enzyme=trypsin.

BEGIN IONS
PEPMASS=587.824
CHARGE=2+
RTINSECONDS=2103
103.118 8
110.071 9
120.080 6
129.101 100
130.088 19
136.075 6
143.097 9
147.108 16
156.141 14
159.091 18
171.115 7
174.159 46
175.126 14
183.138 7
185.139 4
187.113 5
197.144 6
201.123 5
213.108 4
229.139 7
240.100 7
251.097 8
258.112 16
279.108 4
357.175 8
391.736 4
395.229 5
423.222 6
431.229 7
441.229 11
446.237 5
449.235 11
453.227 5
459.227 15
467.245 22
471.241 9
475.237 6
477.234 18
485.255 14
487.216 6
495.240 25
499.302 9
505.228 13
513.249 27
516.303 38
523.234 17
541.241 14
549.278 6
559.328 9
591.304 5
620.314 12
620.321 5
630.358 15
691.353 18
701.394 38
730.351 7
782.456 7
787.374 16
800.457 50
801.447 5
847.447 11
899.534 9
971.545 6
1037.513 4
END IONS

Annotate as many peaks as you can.
446.237 -> y(4) | 559.328 -> y(5) +L | 630.358 -> y(6) +A | 701.394 -> y(7) +A | 800.457 -> y(8) +V | 899.534 -> y(9) +V | 782.456 -> y(8)-H2O | 258.112 -> b(3)-H2O | 357.175 -> b(4)-H2O

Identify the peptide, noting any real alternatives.
#1 SSTVVAALEAAR: near certain, 99%

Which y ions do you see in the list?
y4, y5, y6, y7, y8 and y9.

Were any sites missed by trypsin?
Zero missed sites.